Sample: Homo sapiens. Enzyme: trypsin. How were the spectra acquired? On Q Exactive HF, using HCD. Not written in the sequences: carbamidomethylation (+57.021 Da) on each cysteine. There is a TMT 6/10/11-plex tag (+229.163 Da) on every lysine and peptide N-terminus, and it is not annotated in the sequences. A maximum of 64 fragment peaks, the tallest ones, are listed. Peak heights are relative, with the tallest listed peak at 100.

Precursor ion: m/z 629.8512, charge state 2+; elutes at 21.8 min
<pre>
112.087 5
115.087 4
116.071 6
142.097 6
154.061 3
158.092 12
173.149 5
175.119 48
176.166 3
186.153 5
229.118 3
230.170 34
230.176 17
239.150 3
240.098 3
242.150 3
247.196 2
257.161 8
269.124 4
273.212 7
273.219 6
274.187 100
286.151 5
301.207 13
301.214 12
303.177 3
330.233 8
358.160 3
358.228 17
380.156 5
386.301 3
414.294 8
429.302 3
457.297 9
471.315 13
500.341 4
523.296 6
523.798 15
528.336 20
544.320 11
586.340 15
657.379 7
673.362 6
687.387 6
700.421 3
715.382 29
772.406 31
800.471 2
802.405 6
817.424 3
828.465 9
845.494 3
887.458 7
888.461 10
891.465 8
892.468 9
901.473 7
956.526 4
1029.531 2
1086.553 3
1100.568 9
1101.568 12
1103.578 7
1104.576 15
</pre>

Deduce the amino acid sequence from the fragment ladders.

The neutral mass of the precursor (m/z 629.8512, 2+) is 1257.688 Da.

y series, read from the C-terminus, starting from water plus a proton (19.018):
y1 175.119: +156.101 = R
y2 303.177: +128.058 = Q
y4 544.320: +241.143 = a gap that could be L/I + Q
y5 673.362: +129.042 = E
y6 802.405: +129.043 = E
y7 901.473: +99.068 = V
End of the y ladder to MH+: 357.22 = Q with the terminal +229.16

Take a proton (1.007) as the start and read the b series from the N-terminus:
b1 358.228: +357.221 = Q with the terminal +229.16
b2 457.297: +99.069 = V
b3 586.340: +129.043 = E
b4 715.382: +129.042 = E
b5 828.465: +113.083 = L/I
b6 956.526: +128.061 = Q
Step from the last b ion to MH+ less water: 284.16 = a gap that could be Q + R

The matched sequence, QVEELQQR, has a theoretical mass of 1257.688 Da. Caveat: nothing in these steps tells L from I.

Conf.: confident, 99%
Ions assigned: Imm-R-NH3 112.087, y1-NH3 158.092, y1 175.119, cleaved tag 230.170, y2-NH3 286.151, y2 303.177, a1 330.233, VEE internal 358.160, b1 358.228, a2 429.302, b2 457.297, y4 544.320, b3 586.340, y5 673.362, a4 687.387, b4 715.382, a5 800.471, y6 802.405, b5 828.465, y7 901.473, b6 956.526